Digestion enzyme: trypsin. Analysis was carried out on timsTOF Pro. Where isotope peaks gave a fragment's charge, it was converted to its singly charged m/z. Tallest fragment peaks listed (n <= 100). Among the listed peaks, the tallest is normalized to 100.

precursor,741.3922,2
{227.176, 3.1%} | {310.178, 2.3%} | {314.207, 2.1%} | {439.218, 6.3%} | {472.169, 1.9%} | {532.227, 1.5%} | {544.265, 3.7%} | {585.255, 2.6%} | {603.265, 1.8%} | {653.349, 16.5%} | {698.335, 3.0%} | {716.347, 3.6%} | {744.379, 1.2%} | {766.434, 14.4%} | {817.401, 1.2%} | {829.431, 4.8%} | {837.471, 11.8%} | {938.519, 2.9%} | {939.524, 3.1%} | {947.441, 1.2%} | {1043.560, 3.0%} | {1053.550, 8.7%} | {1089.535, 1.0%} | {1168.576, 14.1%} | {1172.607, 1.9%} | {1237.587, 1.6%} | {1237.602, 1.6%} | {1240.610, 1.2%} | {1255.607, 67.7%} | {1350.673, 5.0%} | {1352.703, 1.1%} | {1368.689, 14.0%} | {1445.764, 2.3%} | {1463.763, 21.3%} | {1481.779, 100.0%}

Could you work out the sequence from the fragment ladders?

The precursor is at m/z 741.3922, its charge is 2+, and its neutral mass is 1480.770 Da.

Reading the y ions from the C-terminus, with water plus a proton (19.018) as the start:
y2 310.178: +291.160 = tentatively K + Y, order unknown
y3 439.218: +129.040 = E
y(n) 653.349: +214.131 = tentatively L/I + T, order unknown
y(n) 766.434: +113.085 = L/I
y(n) 837.471: +71.037 = A
y(n) 938.519: +101.048 = T
y(n) 1053.550: +115.031 = D
y(n) 1168.576: +115.026 = D
y(n) 1255.607: +87.031 = S
y(n) 1368.689: +113.082 = L/I
Subtracting the last y ion from MH+: 113.09 = L/I

b ions: N-terminus first, starting mass one proton (1.007):
b2 227.176: +226.169 = tentatively L/I + L/I
b3 314.207: +87.031 = S
b5 544.265: +230.058 = tentatively D + D
b7 716.347: +172.082 = tentatively A + T, order unknown
b8 829.431: +113.084 = L/I
b(n) 1043.560: +214.129 = tentatively L/I + T, order unknown
b(n) 1172.607: +129.047 = E
Step from the last b ion to MH+ less water: 291.16 = tentatively K + Y, order unknown

What the steps support is LLSDDTAL<gap 214.129>E<gap 291.160>; they leave the rest open. L is written for L/I.

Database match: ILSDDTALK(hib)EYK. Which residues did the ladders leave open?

The gap of 214.129 is K(hib), calculated 214.132.
The gap of 291.160 is YK, calculated 291.158.
Whole peptide: calculated 1480.766 Da, measured 1480.770.

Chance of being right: 0.90
Fragment assignments:
227.176 → b2
310.178 → y2
314.207 → b3
439.218 → y3
544.265 → b5
653.349 → y4
698.335 → b7-H2O
716.347 → b7
766.434 → y5
829.431 → b8
837.471 → y6
938.519 → y7
939.524 → y7 isotope
1043.560 → b9
1053.550 → y8
1168.576 → y9
1172.607 → b10
1237.602 → y10-H2O
1255.607 → y10
1350.673 → y11-H2O
1368.689 → y11
1481.779 → p